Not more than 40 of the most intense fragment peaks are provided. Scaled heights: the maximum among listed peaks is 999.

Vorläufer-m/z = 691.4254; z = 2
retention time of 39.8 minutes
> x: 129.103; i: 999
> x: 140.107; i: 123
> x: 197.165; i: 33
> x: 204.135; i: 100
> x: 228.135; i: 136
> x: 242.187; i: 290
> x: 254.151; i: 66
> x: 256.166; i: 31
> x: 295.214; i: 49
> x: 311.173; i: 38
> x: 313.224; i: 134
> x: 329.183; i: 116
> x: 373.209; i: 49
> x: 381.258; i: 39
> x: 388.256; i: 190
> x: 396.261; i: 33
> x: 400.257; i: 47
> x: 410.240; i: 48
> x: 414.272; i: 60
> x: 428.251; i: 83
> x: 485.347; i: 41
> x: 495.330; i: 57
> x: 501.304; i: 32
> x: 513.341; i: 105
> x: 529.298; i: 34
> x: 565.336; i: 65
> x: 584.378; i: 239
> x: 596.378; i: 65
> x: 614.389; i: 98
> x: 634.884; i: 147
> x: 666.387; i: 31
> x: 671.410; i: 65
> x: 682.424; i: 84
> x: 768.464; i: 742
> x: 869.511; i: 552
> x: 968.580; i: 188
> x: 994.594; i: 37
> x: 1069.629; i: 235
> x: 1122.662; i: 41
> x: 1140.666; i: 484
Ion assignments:
204.135 y2 +GK
388.256 y3 +K(+56.03)
584.378 y5 +PV
671.410 y6 +S
768.464 y7 +P
869.511 y8 +T
968.580 y9 +V
1069.629 y10 +T
1140.666 y11 +A
634.884 y12 2+ +K
242.187 b2 +LK
313.224 b3 +A
414.272 b4 +T
513.341 b5 +V
614.389 b6 +T
994.594 b10
129.103 y1-H2O
1122.662 y11-H2O
295.214 b3-H2O
396.261 b4-H2O
495.330 b5-H2O
596.378 b6-H2O
485.347 a5
682.424 precursor-H2O 2+
373.209 int(ATVT)
400.257 int(KATV)
565.336 int(PSPVK(+56.03))
First choice: LKATVTPSPVK(+56.03)GK
Confidence in the match: very likely, 90%
Could also be: none in contention
Modified residues: propionylation on K11; Chemical formula: C63H112N16O18; Error: +1.6 ppm; Intensity explained: 87%; Backbone bonds with an ion: 10 of 12; Protein: Nuclear ubiquitous casein and cyclin-dependent kinase substrate 1 (NUCKS1, Q9H1E3); Residues: 174-186; Organism: Homo sapiens; Order not shown by the fragments: P9-V10, G12-K13

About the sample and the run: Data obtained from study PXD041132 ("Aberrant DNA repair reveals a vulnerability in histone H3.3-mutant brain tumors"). The sample comes from Homo sapiens. Sample conditions: strain: U2OS; material: cells (histone gel bands from total extract). The digesting enzyme was trypsin. The peptide ions were fragmented by HCD; the mass spectrometer was Q Exactive HF.